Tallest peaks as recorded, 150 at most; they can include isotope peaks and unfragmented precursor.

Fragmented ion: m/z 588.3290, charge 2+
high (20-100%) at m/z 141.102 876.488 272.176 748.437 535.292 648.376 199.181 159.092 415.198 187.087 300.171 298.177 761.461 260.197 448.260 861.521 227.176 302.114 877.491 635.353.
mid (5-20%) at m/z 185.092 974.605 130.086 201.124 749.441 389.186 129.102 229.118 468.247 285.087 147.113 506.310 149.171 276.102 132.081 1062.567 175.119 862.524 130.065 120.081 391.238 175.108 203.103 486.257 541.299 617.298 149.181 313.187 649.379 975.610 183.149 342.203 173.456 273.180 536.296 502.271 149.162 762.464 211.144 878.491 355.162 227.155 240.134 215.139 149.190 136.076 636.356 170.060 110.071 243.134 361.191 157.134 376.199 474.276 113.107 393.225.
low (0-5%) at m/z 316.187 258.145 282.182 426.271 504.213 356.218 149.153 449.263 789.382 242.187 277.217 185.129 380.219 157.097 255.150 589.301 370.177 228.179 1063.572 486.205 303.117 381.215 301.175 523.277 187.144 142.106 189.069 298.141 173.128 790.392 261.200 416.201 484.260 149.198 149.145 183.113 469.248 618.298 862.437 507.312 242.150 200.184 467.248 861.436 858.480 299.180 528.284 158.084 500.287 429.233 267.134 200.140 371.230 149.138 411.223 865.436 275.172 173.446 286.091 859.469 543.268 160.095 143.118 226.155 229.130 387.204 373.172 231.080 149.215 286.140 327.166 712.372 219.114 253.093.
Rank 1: LWDILSGMLK
Conf.: 99%
Alternatives: nothing close
Mods: none | Monoisotopic mass: 1174.6420 Da | Precursor mass error: +1.2 ppm | Explained intensity: 41% | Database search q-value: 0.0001 | Taxon: Fusobacterium nucleatum | Residues the ladder does not order: none
Explained peaks:
129.102  y1-H2O
130.086  y1-NH3
147.113  y1
159.092  W immonium
160.095  W immonium isotope
240.134  internal LSG-H2O
242.187  y2-H2O
258.145  internal LSG
260.197  y2
261.200  y2 isotope
272.176  a2
273.180  a2 isotope
276.102  internal SGM
300.171  b2
301.175  b2 isotope
342.203  internal DIL
371.230  internal ILSG
387.204  a3
389.186  internal LSGM
391.238  y3
415.198  b3
416.201  b3 isotope
429.233  internal DILS
448.260  y4
449.263  y4 isotope
500.287  a4
523.277  y9-NH3++
528.284  b4
535.292  y5
536.296  y5 isotope
648.376  y6
649.379  y6 isotope
761.461  y7
762.464  y7 isotope
858.480  y8-H2O
859.469  y8-NH3
876.488  y8
877.491  y8 isotope
878.491  y8 2nd isotope
1062.567  y9
1063.572  y9 isotope

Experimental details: The sample was taken from Fusobacterium nucleatum subsp. nucleatum ATCC 23726. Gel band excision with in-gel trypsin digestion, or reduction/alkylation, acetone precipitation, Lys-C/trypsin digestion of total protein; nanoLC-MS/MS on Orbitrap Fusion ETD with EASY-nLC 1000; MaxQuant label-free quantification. Sample conditions: strain: ATCC 23726; material: cells; genome: NZ_CP028109.1. The protease used was trypsin. Instrument: Orbitrap Fusion, HCD.